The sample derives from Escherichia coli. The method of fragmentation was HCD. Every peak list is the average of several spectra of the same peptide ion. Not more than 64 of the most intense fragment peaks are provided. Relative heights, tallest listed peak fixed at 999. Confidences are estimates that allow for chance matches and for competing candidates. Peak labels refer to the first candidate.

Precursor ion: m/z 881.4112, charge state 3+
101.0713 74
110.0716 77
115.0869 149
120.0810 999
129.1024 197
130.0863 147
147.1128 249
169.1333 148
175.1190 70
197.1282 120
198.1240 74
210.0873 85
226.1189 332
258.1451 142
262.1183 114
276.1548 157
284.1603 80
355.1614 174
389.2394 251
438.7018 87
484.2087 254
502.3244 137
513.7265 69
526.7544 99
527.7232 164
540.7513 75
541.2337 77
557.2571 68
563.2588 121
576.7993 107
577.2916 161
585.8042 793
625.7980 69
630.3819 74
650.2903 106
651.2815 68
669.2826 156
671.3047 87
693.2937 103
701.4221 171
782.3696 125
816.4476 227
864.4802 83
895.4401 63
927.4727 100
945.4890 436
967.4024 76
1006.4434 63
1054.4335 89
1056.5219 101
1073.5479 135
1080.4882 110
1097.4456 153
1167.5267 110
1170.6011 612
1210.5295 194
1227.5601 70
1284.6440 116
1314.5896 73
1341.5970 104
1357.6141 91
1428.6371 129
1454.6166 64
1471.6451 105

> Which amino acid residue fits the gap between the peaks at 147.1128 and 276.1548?
Observed 129.0420, residue mass 129.0426, matched to glutamate (E).

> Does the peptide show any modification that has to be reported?
Yes, specifically carboxylation on D5 and carbamidomethylation on C9.

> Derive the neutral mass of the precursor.
Neutral mass = 3 × (m/z − 1.00728) = 2641.212 Da.

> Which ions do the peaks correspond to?
* 147.1128 = y1 +K
* 276.1548 = y2 +E
* 389.2394 = y3 +L
* 502.3244 = y4 +I
* 630.3819 = y5 +Q
* 701.4221 = y6 +A
* 816.4476 = y7 +D
* 945.4890 = y8 +E
* 1073.5479 = y9 +Q
* 1170.6011 = y10 +P
* 585.8042 = y10^2
* 1284.6440 = y11 +N
* 284.1603 = b3 +SPV
* 129.1024 = y1-H2O
* 130.0863 = y1-NH3
* 258.1451 = y2-H2O
* 927.4727 = y8-H2O
* 1056.5219 = y9-NH3
* 576.7993 = y10-H2O^2
* 577.2916 = y10-NH3^2
* 1454.6166 = b12-H2O
* 169.1333 = int PV-CO
* 197.1282 = int PV
* 198.1240 = int PQ-CO
* 226.1189 = int PQ
* 262.1183 = int FN
* 355.1614 = int PQE
* 541.2337 = int PQEDA
* 669.2826 = int PQEDAQ
* 101.0713 = imm Q
* 110.0716 = imm H
* 120.0810 = imm F

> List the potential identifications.
SPVND(co2)HPFC(cam)LFNPQEDAQILEK (0.99)

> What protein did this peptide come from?
Serine/threonine kinase YeaG (yeaG, P0ACY3), residues 142 to 163.

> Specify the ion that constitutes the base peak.
m/z 120.0810 corresponds to imm F, i.e. the immonium ion of phenylalanine.